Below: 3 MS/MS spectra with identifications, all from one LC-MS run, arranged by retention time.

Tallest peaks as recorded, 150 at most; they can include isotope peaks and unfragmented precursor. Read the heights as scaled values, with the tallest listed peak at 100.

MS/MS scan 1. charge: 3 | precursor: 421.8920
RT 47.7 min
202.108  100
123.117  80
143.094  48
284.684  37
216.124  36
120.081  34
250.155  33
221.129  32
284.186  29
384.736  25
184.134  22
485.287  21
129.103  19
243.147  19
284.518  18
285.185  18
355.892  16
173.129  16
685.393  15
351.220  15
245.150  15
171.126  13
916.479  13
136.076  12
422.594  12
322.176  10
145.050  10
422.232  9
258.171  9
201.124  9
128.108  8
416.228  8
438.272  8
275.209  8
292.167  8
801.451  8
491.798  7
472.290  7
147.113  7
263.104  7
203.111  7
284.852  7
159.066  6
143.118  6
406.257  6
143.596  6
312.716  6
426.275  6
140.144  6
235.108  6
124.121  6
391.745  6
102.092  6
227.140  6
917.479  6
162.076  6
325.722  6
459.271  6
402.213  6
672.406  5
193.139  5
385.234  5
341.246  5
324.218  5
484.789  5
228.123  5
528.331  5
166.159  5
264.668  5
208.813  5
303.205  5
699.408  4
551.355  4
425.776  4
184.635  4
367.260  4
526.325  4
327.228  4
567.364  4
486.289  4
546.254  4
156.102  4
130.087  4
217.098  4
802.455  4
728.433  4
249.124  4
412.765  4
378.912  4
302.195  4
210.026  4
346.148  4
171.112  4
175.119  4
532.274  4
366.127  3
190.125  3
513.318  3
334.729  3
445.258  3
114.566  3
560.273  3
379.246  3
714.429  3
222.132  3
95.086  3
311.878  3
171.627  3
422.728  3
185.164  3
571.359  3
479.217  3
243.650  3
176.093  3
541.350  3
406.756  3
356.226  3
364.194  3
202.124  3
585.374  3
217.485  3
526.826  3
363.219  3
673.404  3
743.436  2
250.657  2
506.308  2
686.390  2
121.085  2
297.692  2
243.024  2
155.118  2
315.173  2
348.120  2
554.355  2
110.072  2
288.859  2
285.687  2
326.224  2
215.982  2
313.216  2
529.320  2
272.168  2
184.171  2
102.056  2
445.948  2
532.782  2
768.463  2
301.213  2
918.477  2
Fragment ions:
ion	m/z
y1 +K	147.113
y2 +K	275.209
y3 +Y	438.272
y4 +L	551.355
y6 +SY	801.451
y7 +D	916.479
y8^2+ +F	532.274
b2 +VT	201.124
y1-H2O	129.103
y1-NH3	130.087
a2	173.129
F immonium	120.081
Y immonium	136.076
F immonium 13C	121.085
y6 13C	802.455
y7 13C	917.479
y7 13C2	918.477
What it could be:
  VTFDSYLYKK (highly likely, 90%)
Calculated mass: 1262.6547 Da
Cleavages seen: 7 of 9
Protein's organism: Ectocarpus siliculosus
Residues the ladder does not order: V1-T2, S5-Y6

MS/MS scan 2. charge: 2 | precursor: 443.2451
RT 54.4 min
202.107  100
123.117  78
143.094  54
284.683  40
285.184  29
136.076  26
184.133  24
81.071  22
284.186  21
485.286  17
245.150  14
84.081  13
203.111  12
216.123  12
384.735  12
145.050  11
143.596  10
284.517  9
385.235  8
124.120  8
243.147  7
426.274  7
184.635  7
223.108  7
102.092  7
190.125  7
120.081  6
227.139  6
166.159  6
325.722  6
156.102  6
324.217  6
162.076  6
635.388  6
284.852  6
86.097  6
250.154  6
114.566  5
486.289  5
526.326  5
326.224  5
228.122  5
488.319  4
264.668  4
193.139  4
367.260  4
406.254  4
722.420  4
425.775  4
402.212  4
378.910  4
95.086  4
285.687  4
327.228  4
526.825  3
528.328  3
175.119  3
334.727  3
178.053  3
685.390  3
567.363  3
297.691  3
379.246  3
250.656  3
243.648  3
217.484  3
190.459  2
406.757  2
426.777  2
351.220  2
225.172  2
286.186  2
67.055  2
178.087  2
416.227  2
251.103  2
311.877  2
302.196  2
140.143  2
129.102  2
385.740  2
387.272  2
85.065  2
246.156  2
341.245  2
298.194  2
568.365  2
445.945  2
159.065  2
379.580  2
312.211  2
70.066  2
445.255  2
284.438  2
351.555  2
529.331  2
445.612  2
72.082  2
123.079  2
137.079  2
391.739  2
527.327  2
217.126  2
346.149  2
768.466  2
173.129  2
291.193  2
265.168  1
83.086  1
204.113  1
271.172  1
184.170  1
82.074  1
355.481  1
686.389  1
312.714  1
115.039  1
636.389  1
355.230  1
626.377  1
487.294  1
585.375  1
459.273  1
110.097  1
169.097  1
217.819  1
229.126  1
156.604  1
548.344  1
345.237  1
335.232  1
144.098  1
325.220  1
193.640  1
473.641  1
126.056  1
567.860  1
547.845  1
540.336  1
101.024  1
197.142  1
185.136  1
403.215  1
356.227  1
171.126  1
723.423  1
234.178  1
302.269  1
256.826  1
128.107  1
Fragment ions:
ion	m/z
y1 +R	175.119
y3 +VL	387.272
y4 +T	488.319
y5 +F	635.388
y6 +S	722.420
b2 +YS	251.103
a2	223.108
V immonium	72.082
L/I immonium	86.097
F immonium	120.081
Y immonium	136.076
Y immonium 13C	137.079
y5 13C	636.389
y6 13C	723.423
What it could be:
  YSFTVLR (highly likely, 90%)
Calculated mass: 884.4756 Da
Cleavages seen: 5 of 6
Protein's organism: Ectocarpus siliculosus
Residues the ladder does not order: V5-L6

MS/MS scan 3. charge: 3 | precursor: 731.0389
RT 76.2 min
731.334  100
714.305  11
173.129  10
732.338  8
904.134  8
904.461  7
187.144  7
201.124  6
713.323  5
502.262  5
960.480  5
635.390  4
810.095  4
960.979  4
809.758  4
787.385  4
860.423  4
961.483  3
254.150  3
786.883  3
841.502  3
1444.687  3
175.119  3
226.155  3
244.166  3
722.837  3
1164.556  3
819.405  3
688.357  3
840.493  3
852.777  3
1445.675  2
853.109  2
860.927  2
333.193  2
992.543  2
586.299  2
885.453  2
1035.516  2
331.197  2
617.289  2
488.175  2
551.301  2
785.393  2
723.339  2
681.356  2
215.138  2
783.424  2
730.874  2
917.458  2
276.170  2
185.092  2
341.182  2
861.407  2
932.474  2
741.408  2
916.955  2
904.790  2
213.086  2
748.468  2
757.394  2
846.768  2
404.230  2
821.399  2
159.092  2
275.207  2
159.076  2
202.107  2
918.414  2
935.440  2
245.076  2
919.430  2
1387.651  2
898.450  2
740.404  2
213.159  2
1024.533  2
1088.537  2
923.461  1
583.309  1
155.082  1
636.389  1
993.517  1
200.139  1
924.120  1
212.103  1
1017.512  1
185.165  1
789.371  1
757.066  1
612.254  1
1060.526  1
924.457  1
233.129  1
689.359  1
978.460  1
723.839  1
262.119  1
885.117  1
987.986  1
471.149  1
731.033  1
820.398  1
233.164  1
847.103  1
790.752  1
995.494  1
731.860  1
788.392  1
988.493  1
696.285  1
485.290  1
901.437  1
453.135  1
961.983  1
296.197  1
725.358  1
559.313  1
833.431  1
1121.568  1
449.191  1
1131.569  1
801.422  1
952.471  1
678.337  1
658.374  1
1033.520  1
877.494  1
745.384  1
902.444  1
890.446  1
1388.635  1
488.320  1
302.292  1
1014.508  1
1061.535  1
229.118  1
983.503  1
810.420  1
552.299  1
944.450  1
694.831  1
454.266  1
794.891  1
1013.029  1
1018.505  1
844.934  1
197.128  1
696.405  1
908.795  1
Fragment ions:
ion	m/z
y2 +WK	333.193
y3 +A	404.230
y4 +F	551.301
y5 +H	688.357
y6 +M	819.405
y7 +L	932.474
y8 +Q	1060.526
y11 +PDD	1387.651
y12 +G	1444.687
y12^2+	722.837
y13^2+ +K	786.883
y14^2+ +F	860.423
y15^2+ +L	916.955
y16^2+ +S	960.480
b2 +GT	159.076
b11	1131.569
b3-H2O	254.150
b4-H2O	341.182
b5-H2O	454.266
b13-NH3^2+	678.337
b16-H2O^2+	885.453
a3	244.166
parent-NH3^3+	725.358
W immonium	159.092
y4 13C	552.299
y5 13C	689.359
y12^2+ 13C	723.339
y12^2+ 13C2	723.839
y13^2+ 13C	787.385
y14^2+ 13C	860.927
y15^2+ 13C	917.458
y16^2+ 13C	960.979
y16^2+ 13C2	961.483
y16^2+ 13C3	961.983
y8 13C	1061.535
What it could be:
  GTISLFKGPDDQLMHFAWK (almost certain, 99%)
Calculated mass: 2190.0932 Da
Cleavages seen: 14 of 18
Protein's organism: Ectocarpus siliculosus
Residues the ladder does not order: G1-T2, P9-D11, W18-K19
Likely co-fragmented peptide: SLPKIDEITM[Oxidation]LSKSELEDEIFNVKK, 4+, precursor 731.39. Ions: b2 201.124, y2 275.207, y4 488.320, y5 635.390, y6 748.468, b7 783.424, y8 992.543

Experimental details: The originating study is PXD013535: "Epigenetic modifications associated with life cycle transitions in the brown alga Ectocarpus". Sampled organism(s): Ectocarpus siliculosus. Sample details: strain: Ec32; material: histones from isolated nuclei; extract: acid-extracted histones, SDS-PAGE gel band, protease digest. Peptides were produced with trypsin as the protease. Precursors were fragmented using HCD; instrument: Q Exactive HF-X.